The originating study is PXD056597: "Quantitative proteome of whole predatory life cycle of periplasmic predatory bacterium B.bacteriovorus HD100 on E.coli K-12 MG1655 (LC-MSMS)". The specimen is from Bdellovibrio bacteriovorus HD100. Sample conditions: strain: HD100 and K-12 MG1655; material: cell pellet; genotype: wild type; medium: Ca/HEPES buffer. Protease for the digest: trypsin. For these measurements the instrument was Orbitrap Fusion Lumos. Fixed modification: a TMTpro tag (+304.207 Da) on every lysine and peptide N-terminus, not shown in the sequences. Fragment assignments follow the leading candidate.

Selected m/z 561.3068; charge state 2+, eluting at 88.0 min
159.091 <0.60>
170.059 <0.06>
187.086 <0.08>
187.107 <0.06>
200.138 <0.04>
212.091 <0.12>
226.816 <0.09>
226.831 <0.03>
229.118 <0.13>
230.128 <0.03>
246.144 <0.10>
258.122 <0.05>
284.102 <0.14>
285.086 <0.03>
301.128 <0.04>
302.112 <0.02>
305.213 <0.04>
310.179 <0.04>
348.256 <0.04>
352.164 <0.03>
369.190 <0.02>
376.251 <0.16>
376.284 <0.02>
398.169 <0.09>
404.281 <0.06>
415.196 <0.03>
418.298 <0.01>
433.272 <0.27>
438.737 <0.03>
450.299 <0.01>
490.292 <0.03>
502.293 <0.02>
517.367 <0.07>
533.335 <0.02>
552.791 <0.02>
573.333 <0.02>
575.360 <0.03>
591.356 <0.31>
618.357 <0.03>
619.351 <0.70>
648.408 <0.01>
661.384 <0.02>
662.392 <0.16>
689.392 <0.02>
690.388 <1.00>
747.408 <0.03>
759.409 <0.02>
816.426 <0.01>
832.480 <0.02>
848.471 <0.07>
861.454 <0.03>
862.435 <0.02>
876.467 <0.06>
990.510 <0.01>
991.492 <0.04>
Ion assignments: 246.144 y2 | 376.251 b1 | 433.272 b2 | 619.351 b3 | 690.388 b4 | 876.467 b5 | 990.510 b6 | 229.118 y2-NH3 | 415.196 y3-NH3 | 348.256 a1 | 591.356 a3 | 662.392 a4 | 848.471 a5 | 552.791 p-NH3^2+ | 230.128 internal-WA-CO | 258.122 internal-WA | 301.128 internal-WN | 159.091 immonium W | 305.213 tag ion
Interpretation: AGWAWNL
Certainty: 99%
PTMs: only the fixed ones | Intensity explained: 73% | From protein: Uncharacterized protein (Bd1580, Q6MMP6) | Protein positions: 297-303 | Protein's organism: Bdellovibrio bacteriovorus | Neutral mass: 1120.599 Da